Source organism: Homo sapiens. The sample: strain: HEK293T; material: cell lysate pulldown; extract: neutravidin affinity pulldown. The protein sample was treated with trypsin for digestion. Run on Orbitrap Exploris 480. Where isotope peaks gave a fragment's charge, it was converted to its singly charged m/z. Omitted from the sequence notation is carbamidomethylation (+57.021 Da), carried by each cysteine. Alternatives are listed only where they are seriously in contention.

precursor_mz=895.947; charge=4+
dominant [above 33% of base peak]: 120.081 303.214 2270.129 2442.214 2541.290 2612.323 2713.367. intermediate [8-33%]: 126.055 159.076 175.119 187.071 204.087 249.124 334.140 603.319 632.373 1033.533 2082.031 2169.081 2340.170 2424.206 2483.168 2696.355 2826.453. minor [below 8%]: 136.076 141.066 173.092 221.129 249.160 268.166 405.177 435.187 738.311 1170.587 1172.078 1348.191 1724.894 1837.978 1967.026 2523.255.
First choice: GEFTGTYITAVTATSNEIKESPLHGTQN[Deamidated]TIN[Deamidated]KR, probability 0.70 or GEFTGTYITAVTATSNEIKESPLHGTQ[Deamidated]NTIN[Deamidated]KR, probability 0.20
The peaks do not settle the modification site.
Protein: Avidin (AVD, P02701)
Location: 51-83
Protein's organism: Gallus gallus
Annotated peaks under the best match: 303.214 is y2, 120.081 is immonium F, 2340.170 is y21, 187.071 is b2, 632.373 is y5, 2424.206 is y22-17, 175.119 is y1, 159.076 is a2, 1033.533 is y9, 334.140 is b3, 136.076 is immonium Y, 1724.894 is y15, 1837.978 is y16, 435.187 is b4, 1967.026 is y17, 738.311 is b7-18, 2523.255 is y23-17, 1170.587 is y10, 1348.191 is y25-17(2+)